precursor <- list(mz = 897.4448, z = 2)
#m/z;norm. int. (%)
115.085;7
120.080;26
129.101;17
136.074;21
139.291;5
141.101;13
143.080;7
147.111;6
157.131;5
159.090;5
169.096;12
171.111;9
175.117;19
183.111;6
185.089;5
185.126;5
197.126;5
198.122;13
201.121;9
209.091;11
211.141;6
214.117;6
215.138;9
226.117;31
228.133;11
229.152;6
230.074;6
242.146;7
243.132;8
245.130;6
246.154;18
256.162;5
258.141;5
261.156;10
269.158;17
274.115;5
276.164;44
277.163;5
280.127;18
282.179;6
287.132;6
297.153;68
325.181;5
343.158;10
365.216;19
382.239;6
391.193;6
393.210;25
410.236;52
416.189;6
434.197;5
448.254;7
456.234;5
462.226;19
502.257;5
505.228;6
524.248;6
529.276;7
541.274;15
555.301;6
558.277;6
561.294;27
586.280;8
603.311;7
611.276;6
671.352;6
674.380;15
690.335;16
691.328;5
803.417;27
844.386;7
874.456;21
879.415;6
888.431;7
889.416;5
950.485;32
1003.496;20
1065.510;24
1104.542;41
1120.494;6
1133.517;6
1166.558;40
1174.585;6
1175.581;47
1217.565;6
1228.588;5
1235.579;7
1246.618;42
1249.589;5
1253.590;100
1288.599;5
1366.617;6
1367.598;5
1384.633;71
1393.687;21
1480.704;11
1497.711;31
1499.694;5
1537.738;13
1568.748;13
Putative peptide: [Gln->pyro-Glu]-QGKLMSTDFELVSEAR
Reliability: 99%
Mass error: +4.7 ppm
Intensity explained: 50%
Cleavages seen: 12 of 15
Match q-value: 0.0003
Observed mass: 1792.875 Da
Order not shown by the fragments: Q1-K3, S13-E14
Labelled peaks:
- 120.080: immonium F
- 175.117: y1
- 215.138: internal EL-CO
- 243.132: internal EL
- 245.130: internal LM
- 246.154: y2
- 269.158: a3
- 280.127: b3-NH3
- 297.153: b3
- 382.239: a4
- 393.210: b4-NH3
- 410.236: b4
- 462.226: y4
- 505.228: internal DFEL
- 524.248: b5-NH3
- 541.274: b5
- 561.294: y5
- 611.276: b6-NH3
- 674.380: y6
- 803.417: y7
- 844.386: b8
- 888.431: p-H2O++
- 950.485: y8
- 1065.510: y9
- 1120.494: b10
- 1166.558: y10
- 1235.579: y11-H2O
- 1253.590: y11
- 1366.617: y12-H2O
- 1367.598: y12-NH3
- 1384.633: y12
- 1497.711: y13

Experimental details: Sample details: organism: human gut metagenome; material: feces (ex vivo cultured gut microbiota). Proteins were proteolysed with trypsin. The mass spectrometer used was Orbitrap Exploris 480, with HCD as the fragmentation method.